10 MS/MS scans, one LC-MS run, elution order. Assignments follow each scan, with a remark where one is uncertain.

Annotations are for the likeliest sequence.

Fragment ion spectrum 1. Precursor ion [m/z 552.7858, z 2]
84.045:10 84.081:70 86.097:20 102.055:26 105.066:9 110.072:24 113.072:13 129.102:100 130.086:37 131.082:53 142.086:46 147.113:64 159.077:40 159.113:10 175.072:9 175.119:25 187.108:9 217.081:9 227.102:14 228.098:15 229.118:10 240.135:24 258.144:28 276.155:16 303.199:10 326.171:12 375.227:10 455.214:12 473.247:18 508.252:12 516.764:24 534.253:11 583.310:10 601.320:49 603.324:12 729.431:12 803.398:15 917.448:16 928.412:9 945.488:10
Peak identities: 147.11 = y1; 276.16 = y2; 375.23 = y3; 601.32 = y5; 945.49 = y8; 473.25 = y8²⁺; 516.76 = y9²⁺; 159.08 = b2; 129.10 = y1-H2O; 130.09 = y1-NH3; 258.14 = y2-H2O; 583.31 = y5-H2O; 508.25 = y9-NH3²⁺; 228.10 = b3-H2O; 131.08 = a2; 175.07 = internal-SS; 217.08 = internal-SE; 227.10 = internal-PE; 229.12 = internal-EV; 326.17 = internal-PEV; 455.21 = internal-PEVE; 84.05 = imm(E-H2O); 84.08 = imm(K-NH3); 102.06 = imm(E)
Peptide candidates: {"ASSEKPEVEK selected as M+1": 0.99}
Calculated mass: 1102.5506 Da
Intensity explained: 71%
Bonds covered: 6 of 9
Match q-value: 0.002

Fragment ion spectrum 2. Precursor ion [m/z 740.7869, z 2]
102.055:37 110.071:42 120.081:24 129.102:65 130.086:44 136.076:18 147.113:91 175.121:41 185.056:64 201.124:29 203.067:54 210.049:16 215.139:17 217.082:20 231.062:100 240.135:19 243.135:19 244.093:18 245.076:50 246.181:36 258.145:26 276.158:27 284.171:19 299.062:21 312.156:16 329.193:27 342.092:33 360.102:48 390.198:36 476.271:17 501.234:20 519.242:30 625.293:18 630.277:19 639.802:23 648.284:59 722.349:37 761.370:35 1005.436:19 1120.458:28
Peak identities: 147.11 = y1; 276.16 = y2; 390.20 = y3; 519.24 = y4; 648.28 = y5; 761.37 = y6; 1005.44 = y8; 1120.46 = y9; 231.06 = b2; 360.10 = b3; 129.10 = y1-H2O; 130.09 = y1-NH3; 258.15 = y2-H2O; 501.23 = y4-H2O; 630.28 = y5-H2O; 342.09 = b3-H2O; 203.07 = a2; 215.14 = internal-EI-CO; 217.08 = internal-DE-CO; 243.14 = internal-EI; 244.09 = internal-EN; 245.08 = internal-DE; 102.06 = imm(E)
Peptide candidates: {"DDEDDEIEENEK selected as M+1": 0.99}
Calculated mass: 1478.5533 Da
Intensity explained: 66%
Bonds covered: 9 of 11
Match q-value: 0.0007

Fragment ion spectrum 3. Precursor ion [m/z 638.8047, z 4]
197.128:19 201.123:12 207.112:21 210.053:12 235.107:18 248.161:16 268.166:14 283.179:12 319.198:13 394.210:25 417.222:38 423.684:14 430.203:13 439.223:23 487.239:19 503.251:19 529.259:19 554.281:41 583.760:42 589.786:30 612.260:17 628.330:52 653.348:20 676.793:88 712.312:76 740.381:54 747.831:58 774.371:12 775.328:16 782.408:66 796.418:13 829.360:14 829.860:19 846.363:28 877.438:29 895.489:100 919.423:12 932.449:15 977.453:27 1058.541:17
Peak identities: none
Peptide candidates: unidentified

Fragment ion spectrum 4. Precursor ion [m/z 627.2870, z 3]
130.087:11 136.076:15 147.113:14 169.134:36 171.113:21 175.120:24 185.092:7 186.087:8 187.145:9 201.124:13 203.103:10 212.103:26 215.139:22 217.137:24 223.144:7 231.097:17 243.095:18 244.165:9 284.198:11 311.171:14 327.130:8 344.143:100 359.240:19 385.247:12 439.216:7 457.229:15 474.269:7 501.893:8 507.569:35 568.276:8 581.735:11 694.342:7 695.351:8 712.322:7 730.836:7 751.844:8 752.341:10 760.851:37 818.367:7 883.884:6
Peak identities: 175.12 = y1; 359.24 = y3; 712.32 = y12²⁺; 760.85 = y13²⁺; 507.57 = y13³⁺; 818.37 = y14²⁺; 883.88 = y15²⁺; 751.84 = y13-H2O²⁺; 752.34 = y13-NH3²⁺; 217.14 = a2; 311.17 = internal-PNV; 327.13 = internal-DPN; 136.08 = imm(Y)
Peptide candidates: {"IMDPNVVGQNHYDIAR + a calcium ion in place of two protons (+37.947 Da) (site open)": 0.40, "another sequence or form": 0.60}

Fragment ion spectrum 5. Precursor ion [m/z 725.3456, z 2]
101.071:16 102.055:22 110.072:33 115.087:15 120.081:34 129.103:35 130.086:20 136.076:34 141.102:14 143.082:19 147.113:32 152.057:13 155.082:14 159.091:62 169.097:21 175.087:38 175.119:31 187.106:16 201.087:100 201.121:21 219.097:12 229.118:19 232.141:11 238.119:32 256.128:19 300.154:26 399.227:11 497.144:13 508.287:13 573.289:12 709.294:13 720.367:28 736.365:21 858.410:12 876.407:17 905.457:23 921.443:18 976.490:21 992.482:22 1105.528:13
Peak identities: 175.12 = y1; 232.14 = y2; 508.29 = y4; 720.37 = y6; 905.46 = y8; 976.49 = y9; 1105.53 = y10; 143.08 = b2; 115.09 = a2; 101.07 = imm(Q); 102.06 = imm(E); 136.08 = imm(Y); 159.09 = imm(W)
Peptide candidates: {"AAW(+15.99)EAGQPDYLGR": 0.70, "another sequence or form": 0.30}

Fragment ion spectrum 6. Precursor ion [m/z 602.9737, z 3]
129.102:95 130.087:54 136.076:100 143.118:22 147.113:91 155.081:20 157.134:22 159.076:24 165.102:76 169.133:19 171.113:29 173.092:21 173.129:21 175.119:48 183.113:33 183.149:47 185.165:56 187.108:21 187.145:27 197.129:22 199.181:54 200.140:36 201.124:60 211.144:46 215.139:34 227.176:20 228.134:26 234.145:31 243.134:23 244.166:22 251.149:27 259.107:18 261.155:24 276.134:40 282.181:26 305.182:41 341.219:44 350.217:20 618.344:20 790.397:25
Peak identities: 147.11 = y1; 234.15 = y2; 305.18 = y3; 618.34 = y6; 790.40 = y8; 276.13 = b2; 129.10 = y1-H2O; 130.09 = y1-NH3; 259.11 = b2-NH3; 341.22 = internal-QVL; 350.22 = internal-VLH; 136.08 = imm(Y)
Peptide candidates: {"FQVLHQYTGN(+0.98)ALEASK": 0.85, "another sequence or form": 0.15}
Calculated mass: 1805.8948 Da
Intensity explained: 39%
Bonds covered: 6 of 15
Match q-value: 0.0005

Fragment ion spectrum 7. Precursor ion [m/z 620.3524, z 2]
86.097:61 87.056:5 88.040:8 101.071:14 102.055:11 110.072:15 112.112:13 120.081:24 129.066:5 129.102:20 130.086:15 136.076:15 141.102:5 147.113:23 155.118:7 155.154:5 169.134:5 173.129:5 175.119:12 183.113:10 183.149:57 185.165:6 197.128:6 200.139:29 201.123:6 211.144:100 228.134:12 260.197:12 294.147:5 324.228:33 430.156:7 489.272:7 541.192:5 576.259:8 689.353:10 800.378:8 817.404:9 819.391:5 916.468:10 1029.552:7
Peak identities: 147.11 = y1; 260.20 = y2; 489.27 = y4; 817.40 = y7; 916.47 = y8; 1029.55 = y9; 211.14 = b2; 324.23 = b3; 129.10 = y1-H2O; 130.09 = y1-NH3; 800.38 = y7-NH3; 112.11 = a1; 183.15 = a2; 200.14 = internal-VQ-CO; 228.13 = internal-VQ; 430.16 = internal-AEND; 86.10 = imm(L/I); 87.06 = imm(N); 88.04 = imm(D); 101.07 = imm(Q); 102.06 = imm(E)
Peptide candidates: {"(+26.02)-LALVQAENDIK": 0.85, "another sequence or form": 0.15}
Calculated mass: 1238.6871 Da
Intensity explained: 74%
Bonds covered: 6 of 10
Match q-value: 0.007

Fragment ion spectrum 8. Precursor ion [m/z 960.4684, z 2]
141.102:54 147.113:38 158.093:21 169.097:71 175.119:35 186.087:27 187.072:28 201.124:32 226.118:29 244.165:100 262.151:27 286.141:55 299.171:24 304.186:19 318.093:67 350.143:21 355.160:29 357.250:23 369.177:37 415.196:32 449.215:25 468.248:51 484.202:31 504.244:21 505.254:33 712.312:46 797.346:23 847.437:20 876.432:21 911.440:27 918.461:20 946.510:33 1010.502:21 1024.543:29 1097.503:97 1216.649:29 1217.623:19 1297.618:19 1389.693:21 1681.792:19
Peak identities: none
Peptide candidates: no peptide assigned

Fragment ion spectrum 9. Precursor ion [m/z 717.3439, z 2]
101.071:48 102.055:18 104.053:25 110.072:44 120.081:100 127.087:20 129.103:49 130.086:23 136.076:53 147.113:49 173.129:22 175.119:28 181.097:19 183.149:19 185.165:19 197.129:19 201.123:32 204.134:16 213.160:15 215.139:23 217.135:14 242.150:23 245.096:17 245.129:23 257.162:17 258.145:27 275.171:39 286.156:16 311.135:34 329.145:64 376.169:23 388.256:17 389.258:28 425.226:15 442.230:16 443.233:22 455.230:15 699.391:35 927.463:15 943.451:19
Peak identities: 147.11 = y1; 204.13 = y2; 943.45 = y8; 245.10 = b2; 129.10 = y1-H2O; 130.09 = y1-NH3; 181.10 = b2-CH4SO; 311.14 = internal-P(+15.99)TN-H2O; 329.15 = internal-P(+15.99)TN; 104.05 = imm(M); 120.08 = imm(F); 136.08 = imm(Y)
Peptide candidates: {"M(+15.99)PFVP(+15.99)TNYFTGK": 0.20, "MP(+15.99)FVP(+15.99)TNYFTGK": 0.15, "another sequence or form": 0.65}
Same sequence; the site is what is uncertain.

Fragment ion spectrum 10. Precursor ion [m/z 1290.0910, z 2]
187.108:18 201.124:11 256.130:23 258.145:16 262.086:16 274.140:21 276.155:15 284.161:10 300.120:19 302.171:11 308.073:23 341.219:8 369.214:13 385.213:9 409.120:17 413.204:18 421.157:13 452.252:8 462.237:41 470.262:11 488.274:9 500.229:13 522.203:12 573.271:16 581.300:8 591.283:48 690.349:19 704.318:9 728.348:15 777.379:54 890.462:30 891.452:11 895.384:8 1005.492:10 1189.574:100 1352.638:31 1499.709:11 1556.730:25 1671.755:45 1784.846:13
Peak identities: 276.16 = y2; 462.24 = y3; 591.28 = y4; 690.35 = y5; 777.38 = y6; 890.46 = y7; 1005.49 = y8; 1189.57 = y10; 1352.64 = y11; 1499.71 = y12; 1556.73 = y13; 1671.76 = y14; 1784.85 = y15; 187.11 = b2; 274.14 = b3; 488.27 = b5; 258.15 = y2-H2O; 573.27 = y4-H2O; 256.13 = b3-H2O; 369.21 = b4-H2O; 470.26 = b5-H2O; 201.12 = internal-SL; 262.09 = internal-TC(+57.02); 284.16 = internal-SLT-H2O; 300.12 = internal-PSD; 302.17 = internal-SLT; 308.07 = internal-C(+57.02)M(+15.99); 409.12 = internal-TC(+57.02)M(+15.99); 413.20 = internal-PSDI; 421.16 = internal-C(+57.02)M(+15.99)I; 522.20 = internal-LTC(+57.02)M(+15.99)
Peptide candidates: {"SVSLTC(+57.02)M(+15.99)IN(+0.98)GFYPSDISVEWEK": 0.99}
Calculated mass: 2578.1607 Da
Intensity explained: 89%
Bonds covered: 16 of 21
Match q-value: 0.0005

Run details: Species listed for the study: Caenorhabditis elegans and Homo sapiens. Digest: trypsin. How were the spectra acquired? On Q Exactive HF, using HCD.